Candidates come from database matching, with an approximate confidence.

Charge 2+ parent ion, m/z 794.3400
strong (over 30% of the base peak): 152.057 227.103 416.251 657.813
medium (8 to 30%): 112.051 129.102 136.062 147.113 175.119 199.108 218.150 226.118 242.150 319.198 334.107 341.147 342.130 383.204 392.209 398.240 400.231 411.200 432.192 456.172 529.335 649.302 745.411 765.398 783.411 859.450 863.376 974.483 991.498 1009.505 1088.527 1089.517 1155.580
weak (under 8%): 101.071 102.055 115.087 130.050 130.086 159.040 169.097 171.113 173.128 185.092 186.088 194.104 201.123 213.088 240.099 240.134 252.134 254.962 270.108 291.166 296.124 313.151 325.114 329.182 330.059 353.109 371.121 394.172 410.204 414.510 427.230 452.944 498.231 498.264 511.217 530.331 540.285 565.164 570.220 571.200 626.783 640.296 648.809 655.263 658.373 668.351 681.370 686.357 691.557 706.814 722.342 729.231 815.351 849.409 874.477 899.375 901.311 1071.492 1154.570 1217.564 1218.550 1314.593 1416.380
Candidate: (carb)-DDPENDNSELPTAK
Confidence in the match: secure, 99%
Modified residues: carbamylation on the N-terminus | Formula: C63H98N18O30 | Share of listed intensity explained: 43% | Bond coverage: 13 of 13 | Precursor neutral mass: 1586.665 Da | Residues the ladder does not order: none
Identified fragments: 147.113 y1, 218.150 y2, 319.198 y3, 416.251 y4, 529.335 y5, 658.373 y6, 745.411 y7, 859.450 y8, 974.483 y9, 1088.527 y10, 1217.564 y11, 657.813 y12^2, 159.040 b1, 371.121 b3, 729.231 b6, 129.102 y1-H2O, 130.086 y1-NH3, 201.123 y2-NH3, 398.240 y4-H2O, 1071.492 y10-NH3, 648.809 y12-H2O^2, 649.302 y12-NH3^2, 706.814 y13-NH3^2, 353.109 b3-H2O, 341.147 internal PEN, 342.130 internal DPE, 456.172 internal DPEN, 570.220 internal PENDN, 102.055 E immonium

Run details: Species sampled: Homo sapiens. Sample details: method: Q Exactive. Peptides were produced with trypsin as the protease. Fragmentation was carried out by HCD.